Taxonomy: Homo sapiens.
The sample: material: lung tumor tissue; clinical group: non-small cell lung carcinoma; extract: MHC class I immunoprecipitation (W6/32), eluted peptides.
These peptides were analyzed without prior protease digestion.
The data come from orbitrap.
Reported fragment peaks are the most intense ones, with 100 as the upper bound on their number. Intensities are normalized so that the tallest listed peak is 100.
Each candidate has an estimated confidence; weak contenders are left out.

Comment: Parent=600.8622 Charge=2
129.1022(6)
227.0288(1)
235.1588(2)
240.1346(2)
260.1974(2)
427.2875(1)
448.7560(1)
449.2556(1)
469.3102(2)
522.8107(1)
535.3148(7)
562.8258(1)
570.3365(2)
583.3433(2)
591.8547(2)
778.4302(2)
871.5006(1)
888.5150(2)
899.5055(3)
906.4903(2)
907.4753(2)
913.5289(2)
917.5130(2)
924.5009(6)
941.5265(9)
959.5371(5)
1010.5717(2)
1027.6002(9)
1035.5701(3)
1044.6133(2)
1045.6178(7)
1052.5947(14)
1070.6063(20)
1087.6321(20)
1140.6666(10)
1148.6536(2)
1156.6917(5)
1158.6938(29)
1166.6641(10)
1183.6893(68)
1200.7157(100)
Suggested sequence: RRRELTEKL
Conf.: 0.99
Next best: none
Formula: C50H93N19O15
Calculated monoisotopic mass: 1199.7099 Da
Share of listed intensity explained: 40%
Bond coverage: 5 of 8
Source protein: Fos-related antigen 2 (FOSL2, P15408)
Neutral mass: 1199.710 Da
Peaks accounted for:
y2 260.1974
b3 469.3102
y8(2+) 522.8107
b8(2+) 535.3148
parent-18(2+) 591.8547
y7 888.5150
a7 913.5289
b7-17 924.5009
b7 941.5265
y8 1044.6133
b8-17 1052.5947
parent 1200.7157